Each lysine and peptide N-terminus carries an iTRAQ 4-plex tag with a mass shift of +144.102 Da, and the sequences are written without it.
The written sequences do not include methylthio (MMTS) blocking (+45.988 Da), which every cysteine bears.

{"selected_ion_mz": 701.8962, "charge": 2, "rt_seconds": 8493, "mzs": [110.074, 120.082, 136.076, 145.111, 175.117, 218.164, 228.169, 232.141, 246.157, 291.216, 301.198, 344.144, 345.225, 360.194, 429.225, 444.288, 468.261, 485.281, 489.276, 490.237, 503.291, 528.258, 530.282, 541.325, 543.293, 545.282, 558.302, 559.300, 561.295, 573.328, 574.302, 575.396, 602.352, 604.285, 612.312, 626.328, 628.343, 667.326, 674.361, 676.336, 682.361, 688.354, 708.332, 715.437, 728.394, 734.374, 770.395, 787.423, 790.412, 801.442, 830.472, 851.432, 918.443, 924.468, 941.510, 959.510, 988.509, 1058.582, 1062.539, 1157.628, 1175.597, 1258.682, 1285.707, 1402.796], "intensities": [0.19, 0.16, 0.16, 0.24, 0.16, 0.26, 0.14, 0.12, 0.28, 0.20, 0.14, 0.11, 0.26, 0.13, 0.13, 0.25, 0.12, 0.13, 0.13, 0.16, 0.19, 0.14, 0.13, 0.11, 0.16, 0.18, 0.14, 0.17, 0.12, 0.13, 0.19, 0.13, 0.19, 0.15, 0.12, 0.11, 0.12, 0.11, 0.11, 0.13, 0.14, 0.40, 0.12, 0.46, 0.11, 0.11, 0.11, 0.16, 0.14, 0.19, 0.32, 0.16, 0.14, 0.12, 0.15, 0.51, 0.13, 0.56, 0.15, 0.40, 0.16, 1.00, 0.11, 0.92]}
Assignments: y1 at 175.117, a1 at 218.164, y2 at 232.141, b1 at 246.157, internal VED at 344.144, b2 at 345.225, b3 at 444.288, y5 at 489.276, b4 at 573.328, y6 at 602.352, b5 at 688.354, y7 at 715.437, b6 at 801.442, y8 at 830.472, y9-H2O at 941.510, y9 at 959.510, y10 at 1058.582, y11 at 1157.628, parent at 1402.796
Sequence: TVVEDILASVGR - 99%
PTMs: only the fixed ones | Theoretical neutral mass: 1401.7949 Da | Error: -12.2 ppm | Backbone bonds with an ion: 9 of 11 | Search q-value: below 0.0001 | From protein: DNA ligase (ligA, B5EP61) | Protein positions: 324-335 | Observed mass: 1401.778 Da

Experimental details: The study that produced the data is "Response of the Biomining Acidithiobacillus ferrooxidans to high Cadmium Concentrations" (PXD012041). Sample: Acidithiobacillus ferrooxidans ATCC 53993. Cells washed, sonicated; proteins precipitated, reduced (TCEP), alkylated (MMTS), trypsin-digested, iTRAQ 4-plex labelled (114 control, 115 adapted 100 mM CdSO4, 116 75 mM CdSO4 shock), pooled; nanoLC C18 250 min gradient, TripleTOF 5600 IDA. Conditions of this sample: strain: ATCC 53993; material: cells; itraq mix: control (114), adapted to 100 mM CdSO4 (115), 60 min shock in 75 mM CdSO4 (116). For digestion, trypsin was used. The measurements were made on TripleTOF 5600.